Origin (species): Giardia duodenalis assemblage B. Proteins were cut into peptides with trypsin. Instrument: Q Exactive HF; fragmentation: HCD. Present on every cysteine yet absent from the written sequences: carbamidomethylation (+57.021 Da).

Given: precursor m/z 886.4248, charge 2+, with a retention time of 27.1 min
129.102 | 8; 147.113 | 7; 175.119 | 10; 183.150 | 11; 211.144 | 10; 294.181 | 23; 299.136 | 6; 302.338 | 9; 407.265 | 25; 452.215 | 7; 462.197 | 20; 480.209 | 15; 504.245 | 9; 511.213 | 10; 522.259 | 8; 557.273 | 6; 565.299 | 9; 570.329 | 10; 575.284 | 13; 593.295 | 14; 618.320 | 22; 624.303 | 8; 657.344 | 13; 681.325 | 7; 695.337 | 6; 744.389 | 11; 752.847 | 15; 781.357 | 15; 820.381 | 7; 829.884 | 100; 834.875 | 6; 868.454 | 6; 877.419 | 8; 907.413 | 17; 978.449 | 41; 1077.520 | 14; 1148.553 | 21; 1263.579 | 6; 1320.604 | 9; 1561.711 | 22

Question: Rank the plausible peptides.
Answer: LPGPSGDAVASSDSINER
Assignment confidence: 0.99
Competing matches: none in contention

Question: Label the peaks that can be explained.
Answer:
y17(2+): 829.884
y9: 978.449
y16: 1561.711
y5: 618.320
y11: 1148.553
y8: 907.413
y16(2+): 781.357
y15(2+): 752.847
y10: 1077.520
a2: 183.150
b2: 211.144
y1: 175.119
int. PGPSGD: 511.213
y13: 1320.604
prec-H2O(2+): 877.419
b7: 624.303
y7: 820.381
y12: 1263.579
b8: 695.337
int. GPSG: 299.136

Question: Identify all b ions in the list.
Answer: b2, b7 and b8.

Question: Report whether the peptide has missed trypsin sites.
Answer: Count: 0.